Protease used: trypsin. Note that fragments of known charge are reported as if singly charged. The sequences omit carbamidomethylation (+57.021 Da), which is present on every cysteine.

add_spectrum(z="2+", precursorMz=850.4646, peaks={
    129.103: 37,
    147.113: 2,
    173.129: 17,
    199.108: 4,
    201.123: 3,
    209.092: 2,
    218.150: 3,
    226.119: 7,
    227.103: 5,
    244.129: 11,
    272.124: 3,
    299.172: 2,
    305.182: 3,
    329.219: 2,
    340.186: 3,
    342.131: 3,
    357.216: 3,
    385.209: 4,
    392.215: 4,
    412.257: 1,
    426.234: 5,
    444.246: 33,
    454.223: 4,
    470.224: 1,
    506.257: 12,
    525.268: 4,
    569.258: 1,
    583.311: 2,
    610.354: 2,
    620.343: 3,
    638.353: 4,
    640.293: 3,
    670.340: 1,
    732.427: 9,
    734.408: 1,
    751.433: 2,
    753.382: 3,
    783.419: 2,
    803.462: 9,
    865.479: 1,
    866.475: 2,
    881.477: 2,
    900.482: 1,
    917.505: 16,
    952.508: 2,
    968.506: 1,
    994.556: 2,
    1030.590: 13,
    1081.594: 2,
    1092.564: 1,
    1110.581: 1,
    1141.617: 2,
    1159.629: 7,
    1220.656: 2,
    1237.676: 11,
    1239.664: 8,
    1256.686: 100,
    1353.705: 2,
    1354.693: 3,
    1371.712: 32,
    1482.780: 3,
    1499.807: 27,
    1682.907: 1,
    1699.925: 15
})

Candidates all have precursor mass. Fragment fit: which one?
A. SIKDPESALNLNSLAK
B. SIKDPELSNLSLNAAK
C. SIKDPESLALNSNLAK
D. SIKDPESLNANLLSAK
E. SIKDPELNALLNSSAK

E fits best.

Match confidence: 99%
Assignments: 129.10 is y(1)-H2O; 147.11 is y(1); 173.13 is a(2); 199.11 is int. PE-CO; 201.12 is b(2); 209.09 is int. PE-H2O; 218.15 is y(2); 227.10 is int. PE; 244.13 is int. KD; 299.17 is int. LNA; 305.18 is y(3); 329.22 is b(3); 340.19 is int. PEL; 342.13 is int. DPE; 357.22 is int. IKD; 392.22 is y(4); 412.26 is int. LNAL; 426.23 is b(4)-H2O; 444.25 is b(4); 470.22 is int. KDPE; 506.26 is y(5); 525.27 is int. PELNA; 638.35 is int. PELNAL; 670.34 is b(6); 732.43 is y(7); 783.42 is b(7); 803.46 is y(8); 900.48 is y(9)-NH3; 917.51 is y(9); 968.51 is b(9); 1030.59 is y(10); 1081.59 is b(10); 1141.62 is y(11)-H2O; 1159.63 is y(11); 1239.66 is y(12)-NH3; 1256.69 is y(12); 1353.71 is y(13)-H2O; 1354.69 is y(13)-NH3; 1371.71 is y(13); 1482.78 is b(14); 1499.81 is y(14); 1699.93 is p